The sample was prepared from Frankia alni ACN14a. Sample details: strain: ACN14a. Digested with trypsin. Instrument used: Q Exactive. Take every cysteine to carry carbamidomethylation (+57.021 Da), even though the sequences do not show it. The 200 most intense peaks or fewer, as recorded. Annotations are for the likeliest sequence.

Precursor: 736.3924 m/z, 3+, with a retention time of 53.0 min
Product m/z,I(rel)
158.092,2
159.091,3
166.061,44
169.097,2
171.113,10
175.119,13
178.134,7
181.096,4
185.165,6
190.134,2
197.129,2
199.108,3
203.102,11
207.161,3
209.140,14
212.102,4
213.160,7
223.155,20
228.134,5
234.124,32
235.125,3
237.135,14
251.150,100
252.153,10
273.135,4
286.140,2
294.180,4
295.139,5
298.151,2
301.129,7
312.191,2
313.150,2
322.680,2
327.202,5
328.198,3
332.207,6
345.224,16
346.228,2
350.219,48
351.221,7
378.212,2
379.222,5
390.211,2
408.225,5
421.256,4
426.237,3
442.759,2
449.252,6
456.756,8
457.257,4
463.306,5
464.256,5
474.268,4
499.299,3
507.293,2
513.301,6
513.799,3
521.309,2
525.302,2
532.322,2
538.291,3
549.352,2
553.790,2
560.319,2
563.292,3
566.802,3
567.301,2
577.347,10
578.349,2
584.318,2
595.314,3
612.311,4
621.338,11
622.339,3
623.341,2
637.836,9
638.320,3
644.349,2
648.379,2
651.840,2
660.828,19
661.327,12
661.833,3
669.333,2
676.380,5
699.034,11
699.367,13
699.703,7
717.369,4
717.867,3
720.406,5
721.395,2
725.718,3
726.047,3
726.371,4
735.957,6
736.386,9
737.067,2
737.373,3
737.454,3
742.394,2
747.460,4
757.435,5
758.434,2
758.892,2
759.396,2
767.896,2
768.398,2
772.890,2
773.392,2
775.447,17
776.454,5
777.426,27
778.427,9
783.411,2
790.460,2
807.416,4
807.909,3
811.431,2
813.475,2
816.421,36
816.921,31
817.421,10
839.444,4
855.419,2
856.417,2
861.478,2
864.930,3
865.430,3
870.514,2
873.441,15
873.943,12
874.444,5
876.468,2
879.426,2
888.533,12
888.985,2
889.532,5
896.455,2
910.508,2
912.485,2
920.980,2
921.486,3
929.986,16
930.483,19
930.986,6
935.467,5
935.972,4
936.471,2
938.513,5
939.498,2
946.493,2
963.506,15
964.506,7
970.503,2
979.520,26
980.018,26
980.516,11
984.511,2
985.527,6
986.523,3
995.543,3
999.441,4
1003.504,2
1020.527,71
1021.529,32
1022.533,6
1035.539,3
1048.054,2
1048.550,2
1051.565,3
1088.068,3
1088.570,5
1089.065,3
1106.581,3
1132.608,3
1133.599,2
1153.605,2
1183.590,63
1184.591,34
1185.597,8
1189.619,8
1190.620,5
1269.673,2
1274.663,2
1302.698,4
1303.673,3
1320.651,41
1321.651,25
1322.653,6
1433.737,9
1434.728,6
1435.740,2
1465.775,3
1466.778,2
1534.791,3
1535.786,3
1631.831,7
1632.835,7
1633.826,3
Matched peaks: 813.475 = y8+; 985.527 = y10+; 1132.608 = y11+; 566.802 = y11++; 1189.619 = y12+; 595.314 = y12++; 1302.698 = y13+; 1465.775 = y14+; 171.113 = b2+; 742.394 = b9+; 896.455 = b19++; 910.508 = y9-H2O+; 946.493 = y19-NH3++; 736.386 = precursor+++; 567.301 = y11++ M+1; 986.523 = y10+ M+1; 1190.620 = y12+ M+1; 1466.778 = y14+ M+1
Top candidate: IGAGGMGVVYLGFGDDGKPVAVK (confidence 90%)
Chemical formula: C100H159N25O29S
Monoisotopic mass: 2206.1456 Da
Bond coverage: 8 of 22
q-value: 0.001
Organism: Frankia alni
Precursor neutral mass: 2206.155 Da
Residues the ladder does not order: I1-G2, A3-V9, G14-D15, D16-P19, V20-K23